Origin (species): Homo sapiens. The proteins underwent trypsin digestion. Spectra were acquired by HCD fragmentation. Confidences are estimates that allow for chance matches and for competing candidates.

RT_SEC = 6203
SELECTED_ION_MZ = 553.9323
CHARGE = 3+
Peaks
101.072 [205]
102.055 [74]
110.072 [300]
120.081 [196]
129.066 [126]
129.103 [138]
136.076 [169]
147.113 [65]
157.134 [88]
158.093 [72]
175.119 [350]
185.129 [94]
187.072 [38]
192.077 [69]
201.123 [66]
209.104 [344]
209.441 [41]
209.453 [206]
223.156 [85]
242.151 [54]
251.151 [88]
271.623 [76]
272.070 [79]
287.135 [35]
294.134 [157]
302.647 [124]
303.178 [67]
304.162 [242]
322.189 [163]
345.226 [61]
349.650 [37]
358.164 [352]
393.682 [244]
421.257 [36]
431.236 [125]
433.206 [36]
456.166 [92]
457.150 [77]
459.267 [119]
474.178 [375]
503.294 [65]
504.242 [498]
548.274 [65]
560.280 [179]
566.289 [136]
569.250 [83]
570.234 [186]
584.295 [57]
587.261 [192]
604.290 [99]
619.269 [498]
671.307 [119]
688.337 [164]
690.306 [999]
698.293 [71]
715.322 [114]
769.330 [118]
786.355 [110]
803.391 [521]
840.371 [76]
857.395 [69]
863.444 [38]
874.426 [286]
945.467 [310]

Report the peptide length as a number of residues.
Peptide length = 15 residues.

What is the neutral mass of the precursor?
Subtract 1.00728 from the m/z and multiply the result by 3: 1658.775 Da.

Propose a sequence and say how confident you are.
QC(cam)ANLQAAIADAEQ(deam)R (0.99)

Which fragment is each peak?
690.306 y6
803.391 y7
619.269 y5
504.242 y4
474.178 b4
175.119 y1
945.467 y9
874.426 y8
393.682 y7-NH3^2
304.162 y2
101.072 a1
587.261 b5
570.234 b5-NH3
769.330 b7-NH3
715.322 b6
786.355 b7
185.129 internal AI
456.166 b4-H2O
157.134 internal AI-CO
569.250 b5-H2O
272.070 b2-NH3
457.150 b4-NH3
840.371 b8-NH3
102.055 E immonium
158.093 y1-NH3
698.293 b6-NH3
857.395 b8
242.151 internal LQ
187.072 internal AD
433.206 y3
287.135 y2-NH3

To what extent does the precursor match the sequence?
With a calculated m/z of 553.9300, the error comes to +4.1 ppm.